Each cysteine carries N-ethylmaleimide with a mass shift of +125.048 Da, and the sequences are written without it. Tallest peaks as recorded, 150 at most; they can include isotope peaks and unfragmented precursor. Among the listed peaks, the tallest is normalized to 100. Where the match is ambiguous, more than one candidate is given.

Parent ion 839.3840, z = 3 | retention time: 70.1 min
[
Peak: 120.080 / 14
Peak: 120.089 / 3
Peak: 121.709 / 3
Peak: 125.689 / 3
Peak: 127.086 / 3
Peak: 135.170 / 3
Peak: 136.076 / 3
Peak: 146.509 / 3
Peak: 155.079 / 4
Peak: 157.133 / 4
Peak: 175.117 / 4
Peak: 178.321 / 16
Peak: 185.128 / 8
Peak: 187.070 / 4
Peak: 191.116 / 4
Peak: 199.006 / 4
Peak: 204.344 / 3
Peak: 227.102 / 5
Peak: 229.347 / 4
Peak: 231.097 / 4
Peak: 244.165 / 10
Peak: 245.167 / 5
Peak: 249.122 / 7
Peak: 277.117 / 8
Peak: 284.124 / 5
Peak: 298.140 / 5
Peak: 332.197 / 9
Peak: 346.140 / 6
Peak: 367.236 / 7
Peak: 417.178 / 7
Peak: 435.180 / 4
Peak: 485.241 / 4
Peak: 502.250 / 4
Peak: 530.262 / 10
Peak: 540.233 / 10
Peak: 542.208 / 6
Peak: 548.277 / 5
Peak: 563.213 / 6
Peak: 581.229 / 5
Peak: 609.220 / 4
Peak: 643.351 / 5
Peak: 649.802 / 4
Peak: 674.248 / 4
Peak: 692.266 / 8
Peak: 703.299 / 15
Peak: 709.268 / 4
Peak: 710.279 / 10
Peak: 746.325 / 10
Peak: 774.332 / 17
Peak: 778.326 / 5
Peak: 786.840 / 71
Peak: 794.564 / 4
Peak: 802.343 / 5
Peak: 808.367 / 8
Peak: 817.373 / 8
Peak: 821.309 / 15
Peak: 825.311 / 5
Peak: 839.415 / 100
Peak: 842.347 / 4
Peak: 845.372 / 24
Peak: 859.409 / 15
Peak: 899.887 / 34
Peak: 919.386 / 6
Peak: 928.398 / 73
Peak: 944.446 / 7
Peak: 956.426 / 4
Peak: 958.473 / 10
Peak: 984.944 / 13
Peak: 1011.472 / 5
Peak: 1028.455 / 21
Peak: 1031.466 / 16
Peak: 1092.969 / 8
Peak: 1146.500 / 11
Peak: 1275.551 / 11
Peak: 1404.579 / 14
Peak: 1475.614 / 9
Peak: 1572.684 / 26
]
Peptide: IAFESIGPEPAEEDSVAAYCHR 0.99
Backbone bonds with an ion: 18 of 21
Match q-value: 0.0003
Order not shown by the fragments: I1-A2, P8-E9, C20-H21
Labelled peaks: Imm-F at 120.080 | GP-CO internal at 127.086 | Imm-Y at 136.076 | GP internal at 155.079 | a2+ at 157.133 | y1+ at 175.117 | b2+ at 185.128 | PE internal at 227.102 | FE-CO internal at 249.122 | FE internal at 277.117 | GPE internal at 284.124 | EPA internal at 298.140 | b3+ at 332.197 | b5-H2O+ at 530.262 | y3+ at 540.233 | PAEED internal at 542.208 | b5+ at 548.277 | b6-H2O+ at 643.351 | y4+ at 703.299 | y5+ at 774.332 | y13-NH3++ at 778.326 | y13++ at 786.840 | y14-H2O++ at 842.347 | y6+ at 845.372 | y15++ at 899.887 | y16-H2O++ at 919.386 | y16++ at 928.398 | y7+ at 944.446 | y17++ at 984.944 | y18++ at 1028.455 | y8+ at 1031.466 | y19++ at 1092.969 | y9+ at 1146.500 | y10+ at 1275.551 | y11+ at 1404.579 | y12+ at 1475.614 | b15+ at 1572.684

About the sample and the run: Species listed for the study: Yarrowia lipolytica and Rhodotorula toruloides. Experimental condition: strain: IFO0880; material: cells; method: label-free data-dependent acquisition, Orbitrap Fusion Lumos. Enzyme: trypsin. Method used for fragmentation: HCD.